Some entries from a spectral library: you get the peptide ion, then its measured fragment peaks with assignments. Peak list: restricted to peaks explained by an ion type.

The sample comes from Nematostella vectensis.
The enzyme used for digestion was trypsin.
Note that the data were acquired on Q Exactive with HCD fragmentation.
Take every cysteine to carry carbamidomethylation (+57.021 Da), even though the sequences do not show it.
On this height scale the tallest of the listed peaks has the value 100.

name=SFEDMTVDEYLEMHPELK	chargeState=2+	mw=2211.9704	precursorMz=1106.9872
mass  Intensity  Ion
207.113  67.6  a2
235.107  46.0  b2
260.197  28.3  y2
364.150  16.7  b3
371.227  16.5  y3-H2O
392.145  19.2  internal FED
479.179  55.2  b4
486.292  100.0  y4
605.340  20.1  y5-H2O
623.352  33.9  y5
693.251  18.8  b6-H2O
754.395  30.7  y6
792.318  14.9  b7-H2O
883.442  33.7  y7
996.515  24.4  y8
1159.574  31.1  y9
1288.625  30.4  y10
1403.656  80.5  y11
1502.717  53.2  y12
1603.766  47.4  y13
Probability: 0.90

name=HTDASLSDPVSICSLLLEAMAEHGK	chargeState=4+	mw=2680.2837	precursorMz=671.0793
mass  Intensity  Ion
197.129  15.9  internal PV
201.123  79.2  internal SL
203.066  12.0  internal SD
215.139  13.9  internal LE-CO
239.114  20.5  b2
243.134  12.8  internal LE
266.150  12.2  internal PVS-H2O
284.161  22.0  internal PVS
300.191  13.5  internal VSI
304.146  9.2  b6-H2O++
341.193  27.3  y3
343.142  13.2  internal SIC-H2O
347.663  10.0  b7-H2O++
361.154  18.0  internal SIC
397.246  11.4  internal PVSI
425.177  14.7  b4
462.707  23.8  b9++
470.236  10.3  y4
474.238  9.9  internal ICSL
494.199  47.3  b5-H2O
512.209  56.3  b5
541.273  21.8  y5
607.287  17.8  b6-H2O
618.987  13.8  y17+++
625.293  29.0  b6
694.315  17.3  b7-H2O
712.326  10.5  b7
729.857  13.9  y13++
743.350  40.6  y7
786.397  10.1  y14++
809.338  27.9  b8-H2O
827.351  100.0  b8
829.913  29.5  y15++
854.385  11.3  y8-H2O
872.391  53.8  y8
927.973  25.7  y17++
985.477  61.3  y9
1098.557  34.4  y10
1211.647  9.5  y11
1298.664  16.8  y12
1458.704  17.2  y13
Probability: 0.99